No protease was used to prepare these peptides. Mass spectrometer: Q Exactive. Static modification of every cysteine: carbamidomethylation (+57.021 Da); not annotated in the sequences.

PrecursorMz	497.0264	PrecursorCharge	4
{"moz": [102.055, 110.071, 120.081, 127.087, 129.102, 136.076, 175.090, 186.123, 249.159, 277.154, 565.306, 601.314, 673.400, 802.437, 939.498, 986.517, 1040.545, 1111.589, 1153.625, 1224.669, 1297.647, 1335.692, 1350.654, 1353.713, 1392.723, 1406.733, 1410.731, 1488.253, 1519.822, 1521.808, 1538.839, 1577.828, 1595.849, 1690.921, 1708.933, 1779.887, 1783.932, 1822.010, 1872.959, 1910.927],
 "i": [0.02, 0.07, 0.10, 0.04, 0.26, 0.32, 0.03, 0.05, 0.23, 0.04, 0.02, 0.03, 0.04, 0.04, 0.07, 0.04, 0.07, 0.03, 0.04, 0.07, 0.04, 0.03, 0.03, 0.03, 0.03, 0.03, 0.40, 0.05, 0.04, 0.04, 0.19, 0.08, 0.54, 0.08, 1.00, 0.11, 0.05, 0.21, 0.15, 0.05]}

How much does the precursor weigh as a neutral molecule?
1984.076 Da. Working: subtract the proton mass 1.00728 from the m/z, then multiply by 4.

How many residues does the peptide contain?
Length: 17 residues.

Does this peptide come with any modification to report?
No modifications to list.

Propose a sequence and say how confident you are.
- YILGKGEALTHEQKERL (0.99)

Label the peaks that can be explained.
102.055 (imm(E)), 110.071 (imm(H)), 136.076 (imm(Y)), 186.123 (internal GK), 249.159 (a2+), 277.154 (b2+), 673.400 (y5+), 802.437 (y6+), 939.498 (y7+), 1040.545 (y8+), 1153.625 (y9+), 1224.669 (y10+), 1335.692 (y11-H2O+), 1353.713 (y11+), 1392.723 (y12-H2O+), 1410.731 (y12+), 1521.808 (y13-NH3+), 1538.839 (y13+), 1577.828 (y14-H2O+), 1595.849 (y14+), 1690.921 (y15-H2O+), 1708.933 (y15+), 1822.010 (y16+)

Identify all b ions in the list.
b2.

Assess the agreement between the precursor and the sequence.
Calc. m/z 497.0258, error +1.2 ppm.

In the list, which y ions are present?
y5, y6, y7, y8, y9, y10, y11, y12, y13, y14, y15 and y16.

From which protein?
Odorant-binding protein 1b (Obp1b, A2AEP0), residues 130 to 146 (not unique: other genes encoding it, 1).